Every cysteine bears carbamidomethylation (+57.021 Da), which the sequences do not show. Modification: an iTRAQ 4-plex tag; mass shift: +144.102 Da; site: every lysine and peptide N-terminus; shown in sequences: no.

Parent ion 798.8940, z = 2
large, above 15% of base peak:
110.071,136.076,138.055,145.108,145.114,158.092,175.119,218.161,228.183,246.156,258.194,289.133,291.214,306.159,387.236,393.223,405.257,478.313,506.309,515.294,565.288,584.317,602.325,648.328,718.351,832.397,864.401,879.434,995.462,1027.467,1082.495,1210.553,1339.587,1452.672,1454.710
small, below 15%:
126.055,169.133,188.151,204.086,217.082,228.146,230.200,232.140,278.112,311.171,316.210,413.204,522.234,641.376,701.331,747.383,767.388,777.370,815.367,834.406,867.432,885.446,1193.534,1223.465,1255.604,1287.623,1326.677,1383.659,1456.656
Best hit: IEQSYNPVSEMR
Probability correct: 0.99
Modifications: only the fixed ones
Elemental formula: C65[13C]3H109N18[15N]O23S
Cleavages seen: 9 of 11
Source protein: Sodium/potassium-transporting ATPase subunit alpha-4 (Atp1a4, Q9WV27)
Fragment matches: tag ion 145.108, y(1) 175.119, y(2) 306.159, y(6) 718.351, b(3) 515.294, y(9) 1082.495, b(2) 387.236, y(11) 1339.587, y(10) 1210.553, b(6) 879.434, y(7) 832.397, Imm-Y 136.076, b(1) 258.194, b(4)-H2O 584.317, y(2)-NH3 289.133, y(8) 995.462, b(4) 602.325, y(1)-NH3 158.092, b(5)-H2O 747.383, y(6)-NH3 701.331, a(1) 230.200, internal PVSE 413.204, internal NPV 311.171, y(10)-NH3 1193.534, y(4) 522.234, y(7)-NH3 815.367

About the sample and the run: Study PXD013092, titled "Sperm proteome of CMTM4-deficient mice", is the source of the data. The sample analysed here came from Mus musculus. Experimental condition: material: sperm; itraq mix: Cmtm4 knockout and wild type. Protein digestion was performed with trypsin. Instrument used: Q Exactive.